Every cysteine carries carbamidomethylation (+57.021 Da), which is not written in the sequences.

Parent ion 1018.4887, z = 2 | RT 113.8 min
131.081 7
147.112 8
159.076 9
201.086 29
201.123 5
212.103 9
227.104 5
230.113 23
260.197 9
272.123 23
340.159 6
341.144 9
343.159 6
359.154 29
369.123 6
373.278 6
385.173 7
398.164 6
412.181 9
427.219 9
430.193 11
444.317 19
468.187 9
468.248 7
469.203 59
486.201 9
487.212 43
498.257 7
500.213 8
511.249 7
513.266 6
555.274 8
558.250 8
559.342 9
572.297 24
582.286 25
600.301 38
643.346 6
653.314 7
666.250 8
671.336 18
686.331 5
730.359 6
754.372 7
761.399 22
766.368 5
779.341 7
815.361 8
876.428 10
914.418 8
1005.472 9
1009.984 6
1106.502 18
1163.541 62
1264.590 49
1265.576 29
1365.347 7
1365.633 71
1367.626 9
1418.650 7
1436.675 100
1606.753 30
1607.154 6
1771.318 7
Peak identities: 147.112 [y1]; 260.197 [y2]; 373.278 [y3]; 444.317 [y4]; 559.342 [y5]; 761.399 [y7]; 876.428 [y8]; 1005.472 [y9]; 1106.502 [y10]; 1163.541 [y11]; 1264.590 [y12]; 1365.633 [y13]; 1436.675 [y14]; 1606.753 [y16]; 159.076 [b2]; 230.113 [b3]; 359.154 [b4]; 430.193 [b5]; 487.212 [b6]; 600.301 [b7]; 671.336 [b8]; 1418.650 [y14-H2O]; 766.368 [y15-H2O^2]; 212.103 [b3-H2O]; 341.144 [b4-H2O]; 412.181 [b5-H2O]; 469.203 [b6-H2O]; 653.314 [b8-H2O]; 754.372 [b9-H2O]; 131.081 [a2]; 1009.984 [precursor-NH3^2]; 201.086 [int. AE]; 272.123 [int. AAE]; 343.159 [int. AAEA]
Matches:
1) SAAEAGIATTGTEDSDDALLK | 0.99
PTMs: none
Molecular formula: C83H138N22O37
Calculated mass: 2034.9593 Da
Bonds covered: 18 of 20
Neutral mass: 2034.963 Da

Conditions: Organism of origin: Homo sapiens. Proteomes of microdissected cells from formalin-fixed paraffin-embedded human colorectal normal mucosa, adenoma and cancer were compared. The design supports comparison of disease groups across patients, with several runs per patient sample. Experimental condition: material: colorectal tissue, microdissected cells (FFPE); clinical group: cancer. For these spectra the fragmentation method was HCD.